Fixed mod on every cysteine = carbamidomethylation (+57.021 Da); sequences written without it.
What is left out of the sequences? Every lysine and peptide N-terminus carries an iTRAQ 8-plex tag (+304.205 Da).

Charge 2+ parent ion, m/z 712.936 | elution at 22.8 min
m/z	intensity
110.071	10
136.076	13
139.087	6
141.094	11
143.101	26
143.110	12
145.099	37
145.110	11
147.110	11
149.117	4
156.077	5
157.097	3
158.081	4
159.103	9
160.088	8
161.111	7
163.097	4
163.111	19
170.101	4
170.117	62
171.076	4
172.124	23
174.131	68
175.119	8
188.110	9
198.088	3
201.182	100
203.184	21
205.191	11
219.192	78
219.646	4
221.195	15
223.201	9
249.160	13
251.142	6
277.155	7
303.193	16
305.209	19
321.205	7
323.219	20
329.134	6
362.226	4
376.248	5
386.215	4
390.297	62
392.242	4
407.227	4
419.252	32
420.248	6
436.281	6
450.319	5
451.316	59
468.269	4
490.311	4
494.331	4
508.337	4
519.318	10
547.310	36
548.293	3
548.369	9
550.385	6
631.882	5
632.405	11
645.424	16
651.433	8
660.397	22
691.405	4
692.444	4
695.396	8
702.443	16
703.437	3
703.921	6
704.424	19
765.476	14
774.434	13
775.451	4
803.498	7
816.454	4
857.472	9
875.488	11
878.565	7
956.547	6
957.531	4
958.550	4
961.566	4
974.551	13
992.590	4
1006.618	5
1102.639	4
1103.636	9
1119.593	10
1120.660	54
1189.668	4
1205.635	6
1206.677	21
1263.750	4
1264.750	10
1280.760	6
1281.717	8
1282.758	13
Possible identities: {"NQINTVK": "very high"}
Mods: only the fixed ones
Species: Penaeus vannamei
Neutral mass: 1423.857 Da
Order not fixed by the main ion series: none
Fragment matches:
ion	m/z
y1	451.316
b2	547.310
b1	419.252
b3	660.397
tag ion	305.209
precursor-NH3++	704.424
y4	765.476
b6	974.551
b4	774.434
b5	875.488
a3	632.405
a2	519.318
b5-H2O	857.472
y3	651.433
y5	878.565
b6-H2O	956.547
precursor-H2O++	703.921
y2	550.385
y6	1006.618
b6-NH3	957.531

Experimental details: The sample originates from Penaeus vannamei. Conditions of this sample: material: hepatopancreas; treatment: white spot syndrome virus infection; time: 12 h post infection. The proteins underwent trypsin digestion. The experiment used Q Exactive HF as its mass spectrometer.